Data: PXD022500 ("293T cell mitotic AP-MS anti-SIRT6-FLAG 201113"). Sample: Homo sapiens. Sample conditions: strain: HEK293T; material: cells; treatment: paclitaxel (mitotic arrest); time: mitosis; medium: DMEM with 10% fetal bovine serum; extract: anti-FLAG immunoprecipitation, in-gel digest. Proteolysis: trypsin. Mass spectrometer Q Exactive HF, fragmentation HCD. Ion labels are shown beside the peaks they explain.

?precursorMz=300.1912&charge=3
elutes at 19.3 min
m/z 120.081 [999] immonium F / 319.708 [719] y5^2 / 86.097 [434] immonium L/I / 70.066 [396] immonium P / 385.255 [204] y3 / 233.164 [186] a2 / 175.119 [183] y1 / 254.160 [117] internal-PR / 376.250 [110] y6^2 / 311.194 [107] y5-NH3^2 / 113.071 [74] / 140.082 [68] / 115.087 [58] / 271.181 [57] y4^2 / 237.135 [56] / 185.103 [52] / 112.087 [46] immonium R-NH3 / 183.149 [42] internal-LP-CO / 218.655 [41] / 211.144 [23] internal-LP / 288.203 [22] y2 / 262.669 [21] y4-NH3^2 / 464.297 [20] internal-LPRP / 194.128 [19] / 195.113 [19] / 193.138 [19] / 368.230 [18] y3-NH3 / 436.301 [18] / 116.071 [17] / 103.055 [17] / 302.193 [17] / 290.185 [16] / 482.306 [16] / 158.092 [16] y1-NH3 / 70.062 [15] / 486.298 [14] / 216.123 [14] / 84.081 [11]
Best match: FLPRPIR
Probability correct: 90%
Other contenders: -
Modified residues: none
Chemical formula: C43H71N13O8
Matched intensity: 87%
Bonds covered: 6 of 6
Species: Homo sapiens
Measured neutral mass: 897.552 Da
Residues whose order the peaks leave open: none